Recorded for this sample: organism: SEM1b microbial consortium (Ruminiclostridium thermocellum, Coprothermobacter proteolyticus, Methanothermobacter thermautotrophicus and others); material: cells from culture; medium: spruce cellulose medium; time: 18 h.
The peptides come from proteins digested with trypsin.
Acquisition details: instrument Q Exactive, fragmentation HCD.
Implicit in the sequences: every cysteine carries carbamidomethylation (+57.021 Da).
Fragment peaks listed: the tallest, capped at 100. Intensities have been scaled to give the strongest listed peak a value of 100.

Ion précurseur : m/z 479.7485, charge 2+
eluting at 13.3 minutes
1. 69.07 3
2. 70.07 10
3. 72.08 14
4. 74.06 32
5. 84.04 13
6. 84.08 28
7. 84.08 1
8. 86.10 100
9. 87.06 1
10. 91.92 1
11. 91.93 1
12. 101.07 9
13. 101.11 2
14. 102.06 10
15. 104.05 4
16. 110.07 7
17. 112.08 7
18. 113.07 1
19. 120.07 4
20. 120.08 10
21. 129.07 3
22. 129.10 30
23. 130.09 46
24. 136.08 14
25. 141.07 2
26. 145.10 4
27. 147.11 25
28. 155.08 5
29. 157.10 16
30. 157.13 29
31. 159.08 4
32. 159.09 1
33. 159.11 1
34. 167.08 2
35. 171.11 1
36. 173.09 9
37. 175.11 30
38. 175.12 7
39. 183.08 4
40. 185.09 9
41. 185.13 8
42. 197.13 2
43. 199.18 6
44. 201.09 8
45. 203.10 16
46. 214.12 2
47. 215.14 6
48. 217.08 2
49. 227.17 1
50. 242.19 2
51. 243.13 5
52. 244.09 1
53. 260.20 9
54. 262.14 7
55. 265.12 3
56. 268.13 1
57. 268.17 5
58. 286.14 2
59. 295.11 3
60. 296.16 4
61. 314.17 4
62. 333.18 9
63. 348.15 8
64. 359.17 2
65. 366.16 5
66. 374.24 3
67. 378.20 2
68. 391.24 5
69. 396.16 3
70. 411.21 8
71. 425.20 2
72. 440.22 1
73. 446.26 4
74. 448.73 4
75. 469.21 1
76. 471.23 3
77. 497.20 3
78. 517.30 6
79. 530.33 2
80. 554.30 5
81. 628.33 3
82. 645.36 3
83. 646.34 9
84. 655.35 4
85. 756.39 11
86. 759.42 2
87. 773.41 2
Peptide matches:
* TTTTYMIK 99%
Modified residues: none
Molecular formula: C42H71N9O14S
Theoretical neutral mass: 957.4841 Da
Error: -1.7 ppm
Share of listed intensity explained: 57%
Bond coverage: 6 of 7
Protein match: UDP-N-acetylmuramoyl-L-alanyl-D-glutamate--2,6-diaminopimelate ligase (murE, A3DE31)
Stretches of unproven order: none
Annotation: y1 = 147.11 | y2 = 260.20 | y3 = 391.24 | y4 = 554.30 | y5 = 655.35 | y6 = 756.39 | b2 = 203.10 | y1-H2O = 129.10 | y1-NH3 = 130.09 | y2-H2O = 242.19 | b2-H2O = 185.09 | b3-H2O = 286.14 | a1 = 74.06 | a2 = 175.11 | precursor-NH3++ = 471.23 | int. TY = 265.12 | int. YM = 295.11 | int. TTY-H2O = 348.15 | int. TTY = 366.16 | int. TYM = 396.16 | int. TTYM = 497.20 | immonium K-NH3 = 84.08 | immonium L/I = 86.10 | immonium K = 101.11 | immonium M = 104.05 | immonium Y = 136.08
Likely also present: AIQDGVNLK, charge 2, m/z 479.27; its peaks: b2 = 185.13 | y3 = 374.24 | y5 = 530.33 | y6 = 645.36 | y7 = 773.41